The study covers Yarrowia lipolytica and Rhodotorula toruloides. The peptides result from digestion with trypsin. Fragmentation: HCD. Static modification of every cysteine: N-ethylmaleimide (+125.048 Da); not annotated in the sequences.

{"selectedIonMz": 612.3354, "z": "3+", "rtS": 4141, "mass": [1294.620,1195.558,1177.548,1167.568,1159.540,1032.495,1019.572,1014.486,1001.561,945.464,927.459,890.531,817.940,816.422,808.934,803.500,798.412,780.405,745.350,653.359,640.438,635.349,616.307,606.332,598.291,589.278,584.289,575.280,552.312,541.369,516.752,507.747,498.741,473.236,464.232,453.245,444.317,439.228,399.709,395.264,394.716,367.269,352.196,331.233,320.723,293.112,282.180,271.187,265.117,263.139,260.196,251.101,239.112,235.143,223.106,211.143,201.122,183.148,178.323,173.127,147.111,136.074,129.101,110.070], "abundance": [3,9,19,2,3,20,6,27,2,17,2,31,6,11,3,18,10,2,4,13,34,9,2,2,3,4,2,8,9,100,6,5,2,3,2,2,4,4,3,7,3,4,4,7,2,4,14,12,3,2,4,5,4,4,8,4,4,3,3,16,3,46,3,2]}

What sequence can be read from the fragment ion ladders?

The precursor ion (m/z 612.3354, charge 3+) has a neutral mass of 1833.984 Da.

The y ions, taken from the C-terminus, build up from water plus a proton (19.018):
y1 147.111: +128.093 = K
y2 260.196: +113.085 = L/I
y3 331.233: +71.037 = A
y4 444.317: +113.084 = L/I
y5 541.369: +97.052 = P
y6 640.438: +99.069 = V
y7 803.500: +163.062 = Y
y8 890.531: +87.031 = S
y9 1019.572: +129.041 = E
From the final y ion to the whole peptide (MH+): 815.42 = a gap, not read here

b ions: N-terminus first, starting mass one proton (1.007):
b2 201.122: +200.115 = a mass that would fit L/I + S, or T + V
b4 439.228: +238.106 = a mass that would fit H + T
b5 552.312: +113.084 = L/I
b6 653.359: +101.047 = T
b7 816.422: +163.063 = Y
b8 945.464: +129.042 = E
b9 1032.495: +87.031 = S
b10 1195.558: +163.063 = Y
b11 1294.620: +99.062 = V

Result: <gap 200.115><gap 238.106>LTYESYVPLALK, incomplete where a mass is shown. Read L as L or I.

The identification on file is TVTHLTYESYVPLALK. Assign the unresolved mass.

200.115 = TV (calculated 200.116)
238.106 = TH (calculated 238.107)
Its calculated mass is 1833.988 Da, and the precursor gives 1833.984.

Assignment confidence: confident, 99%
Ion assignments:
110.070	immonium H
129.101	y1-H2O
136.074	immonium Y
147.111	y1
173.127	a2
183.148	int. PL-CO
201.122	b2
211.143	int. PL
223.106	int. SY-CO
235.143	int. YV-CO
239.112	int. TH
251.101	int. SY
260.196	y2
263.139	int. YV
265.117	int. TY
271.187	y5++
282.180	int. PLA
293.112	int. YE
320.723	y6++
331.233	y3
352.196	int. THL
395.264	int. PLAL
399.709	b7-H2O++
439.228	b4
444.317	y4
453.245	int. THLT
464.232	b8-H2O++
473.236	b8++
507.747	b9-H2O++
516.752	b9++
541.369	y5
552.312	b5
589.278	b10-H2O++
606.332	prec-H2O+++
635.349	b6-H2O
640.438	y6
653.359	b6
798.412	b7-H2O
803.500	y7
808.934	y14-H2O++
816.422	b7
817.940	y14++
890.531	y8
927.459	b8-H2O
945.464	b8
1001.561	y9-H2O
1014.486	b9-H2O
1019.572	y9
1032.495	b9
1167.568	a10
1177.548	b10-H2O
1195.558	b10
1294.620	b11